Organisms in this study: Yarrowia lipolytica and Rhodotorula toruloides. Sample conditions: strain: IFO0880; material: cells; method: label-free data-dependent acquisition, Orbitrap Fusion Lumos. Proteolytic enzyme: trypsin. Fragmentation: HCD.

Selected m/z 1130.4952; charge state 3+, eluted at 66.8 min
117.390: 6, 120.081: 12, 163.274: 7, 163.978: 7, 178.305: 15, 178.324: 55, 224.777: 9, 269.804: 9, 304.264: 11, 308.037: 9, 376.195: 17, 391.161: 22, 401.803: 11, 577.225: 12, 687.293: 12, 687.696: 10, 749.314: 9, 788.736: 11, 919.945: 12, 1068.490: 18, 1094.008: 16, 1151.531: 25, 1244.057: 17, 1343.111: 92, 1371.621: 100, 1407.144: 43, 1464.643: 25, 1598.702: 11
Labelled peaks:
376.195  y4
1151.531  y11
1598.702  y16
1094.008  y22++
1244.057  y25++ +NAD
1343.111  y27++ +PT
1371.621  y28++ +G
1407.144  y29++ +A
1464.643  y30++ +D
391.161  b4
577.225  b6 +AD
120.081  imm. F
Peptide call: DAFGADAGPTNADTVESTASTASTATHFGFDGSGR
Probability correct: 90%
Molecular formula: C141H209N41O57; Theoretical neutral mass: 3388.4716 Da; Mass error: -2.3 ppm; Share of listed intensity explained: 65%; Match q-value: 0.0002; From protein: BY PROTMAP: gi|472584387|gb|EMS21981.1| transcription regulator [Rhodosporidium toruloides NP11] gi|647395276|emb|CDR36569.1| RHTO0S02e03906g1_1 [Rhodosporidium toruloides] (FGENESH: predicted gene_8.386, A0A0K3CJG5); Location: 449-483; Taxon: Rhodotorula toruloides; Neutral mass: 3388.464 Da; Order not fixed by the main ion series: D1-G4, P9-T10, N11-D13, T14-A19, S20-T24, A25-D31, G32-R35